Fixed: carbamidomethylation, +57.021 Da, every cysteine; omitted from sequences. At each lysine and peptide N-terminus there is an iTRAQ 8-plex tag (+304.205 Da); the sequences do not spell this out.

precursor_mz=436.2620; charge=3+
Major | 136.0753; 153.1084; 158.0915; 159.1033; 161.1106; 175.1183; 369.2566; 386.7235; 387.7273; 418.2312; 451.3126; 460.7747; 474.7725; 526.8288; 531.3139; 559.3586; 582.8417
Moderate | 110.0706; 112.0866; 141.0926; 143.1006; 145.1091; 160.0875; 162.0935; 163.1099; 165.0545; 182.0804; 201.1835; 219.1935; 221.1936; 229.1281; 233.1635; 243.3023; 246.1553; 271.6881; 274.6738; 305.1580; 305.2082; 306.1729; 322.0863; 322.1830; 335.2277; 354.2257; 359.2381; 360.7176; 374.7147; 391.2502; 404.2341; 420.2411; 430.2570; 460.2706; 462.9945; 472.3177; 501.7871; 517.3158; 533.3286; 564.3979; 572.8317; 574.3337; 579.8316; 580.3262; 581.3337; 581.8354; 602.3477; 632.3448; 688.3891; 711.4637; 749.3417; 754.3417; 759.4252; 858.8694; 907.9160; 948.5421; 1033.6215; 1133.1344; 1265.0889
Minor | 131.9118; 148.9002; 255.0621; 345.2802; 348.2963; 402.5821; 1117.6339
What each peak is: {"y1 +R": 175.1183, "y2 +A": 246.1553, "y3 +L": 359.2381, "y4 +L": 472.3177, "y5 +S": 559.3586, "y6 +E": 688.3891, "y7 +A": 759.4252, "b2 2+ +SR": 274.6738, "b4 2+ +AE": 374.7147, "b5 2+ +S": 418.2312, "b6 +L": 948.5421, "b6 2+": 474.7725, "b7 2+ +L": 531.3139, "y1-NH3": 158.0915, "y2-NH3": 229.1281, "b3-NH3": 602.3477, "precursor-H2O 3+": 430.2570, "imm. R-NH3": 112.0866, "whole tag": 305.2082}
Sequence: SRAESLLAR
Confidence: 0.99
Calculated mass: 1305.7672 Da; Precursor mass error: -2.3 ppm; Share of listed intensity explained: 36%; Backbone bonds with an ion: 7 of 8; Neutral mass: 1305.764 Da; Order not shown by the fragments: S1-R2

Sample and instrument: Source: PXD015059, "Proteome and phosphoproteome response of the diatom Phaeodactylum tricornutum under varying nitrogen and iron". Sample organism: Phaeodactylum tricornutum. The spectra were recorded on LTQ Orbitrap Velos.